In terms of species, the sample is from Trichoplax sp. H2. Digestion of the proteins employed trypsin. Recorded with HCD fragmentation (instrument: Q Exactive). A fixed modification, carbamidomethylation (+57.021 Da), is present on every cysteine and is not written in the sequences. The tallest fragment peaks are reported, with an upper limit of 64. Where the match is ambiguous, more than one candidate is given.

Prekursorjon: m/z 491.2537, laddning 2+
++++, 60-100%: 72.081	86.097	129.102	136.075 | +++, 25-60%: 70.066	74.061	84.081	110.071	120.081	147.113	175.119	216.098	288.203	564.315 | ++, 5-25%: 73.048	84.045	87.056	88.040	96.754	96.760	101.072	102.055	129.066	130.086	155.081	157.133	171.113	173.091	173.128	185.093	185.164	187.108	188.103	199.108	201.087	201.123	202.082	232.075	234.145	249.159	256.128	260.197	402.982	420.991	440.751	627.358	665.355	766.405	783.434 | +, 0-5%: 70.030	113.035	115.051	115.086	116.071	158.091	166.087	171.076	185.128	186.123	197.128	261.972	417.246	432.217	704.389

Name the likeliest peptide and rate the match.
{"TNTTFEIR": 0.99}

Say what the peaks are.
175.119 y_1 +R; 288.203 y_2 +I; 417.246 y_3 +E; 564.315 y_4 +F; 665.355 y_5 +T; 766.405 y_6 +T; 216.098 b_2 +TN; 158.091 y_1-NH3; 432.217 y_7-NH3++; 74.061 a_1; 188.103 a_2; 84.045 immonium E-H2O; 86.097 immonium L/I; 87.056 immonium N; 102.055 immonium E; 120.081 immonium F

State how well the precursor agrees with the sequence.
Compared with the calculated m/z (491.2536), the error amounts to +0.1 ppm.